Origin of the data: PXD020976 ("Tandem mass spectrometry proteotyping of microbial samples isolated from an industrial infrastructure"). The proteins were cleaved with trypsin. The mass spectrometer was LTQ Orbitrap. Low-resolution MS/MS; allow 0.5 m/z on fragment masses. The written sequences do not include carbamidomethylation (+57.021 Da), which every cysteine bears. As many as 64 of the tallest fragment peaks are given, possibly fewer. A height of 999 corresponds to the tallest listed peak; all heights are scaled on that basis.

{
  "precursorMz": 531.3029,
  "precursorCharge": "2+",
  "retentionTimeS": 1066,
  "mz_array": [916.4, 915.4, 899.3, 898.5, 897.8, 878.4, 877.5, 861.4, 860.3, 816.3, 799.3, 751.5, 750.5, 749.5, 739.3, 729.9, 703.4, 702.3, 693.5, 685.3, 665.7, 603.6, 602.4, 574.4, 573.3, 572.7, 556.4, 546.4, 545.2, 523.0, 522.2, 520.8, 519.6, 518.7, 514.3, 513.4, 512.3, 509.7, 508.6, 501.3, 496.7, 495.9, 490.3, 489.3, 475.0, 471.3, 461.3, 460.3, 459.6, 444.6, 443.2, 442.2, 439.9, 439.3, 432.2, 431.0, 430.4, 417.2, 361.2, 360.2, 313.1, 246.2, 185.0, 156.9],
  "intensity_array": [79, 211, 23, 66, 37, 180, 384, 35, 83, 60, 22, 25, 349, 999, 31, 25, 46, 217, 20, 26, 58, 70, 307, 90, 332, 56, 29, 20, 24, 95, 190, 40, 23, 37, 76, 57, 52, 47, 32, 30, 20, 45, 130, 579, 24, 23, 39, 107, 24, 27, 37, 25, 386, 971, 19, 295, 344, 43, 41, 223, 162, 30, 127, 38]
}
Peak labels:
246.2 y2 +VK
360.2 y3 +N
489.3 y4 +E
602.4 y5 +L
749.5 y6 +F
877.5 y7 +Q
439.3 y7^2
495.9 y8^2 +L
185.0 b2 +AL
313.1 b3 +Q
460.3 b4 +F
573.3 b5 +L
702.3 b6 +E
915.4 b8 +NV
471.3 y4-18
430.4 y7-18^2
442.2 b4-18
443.2 b4-17
556.4 b5-17
685.3 b6-17
799.3 b7-17
898.5 b8-17
432.2 a4
522.2 p-18^2
361.2 y3 isotope
461.3 b4 isotope
490.3 y4 isotope
574.4 b5 isotope
603.6 y5 isotope
703.4 b6 isotope
750.5 y6 isotope
878.4 y7 isotope
899.3 b8-17 isotope
916.4 b8 isotope
Putative peptide: ALQFLENVK
Estimated confidence: 0.99
Runners-up: n/a
Modified residues: none | Monoisotopic mass: 1060.5917 Da | Explained intensity: 78% | Cleavages seen: 8 of 8 | Source protein: Large ribosomal subunit protein uL22 (LEL_04319, A0A168H9U3) | Position in protein: 44-52 | Order not shown by the fragments: none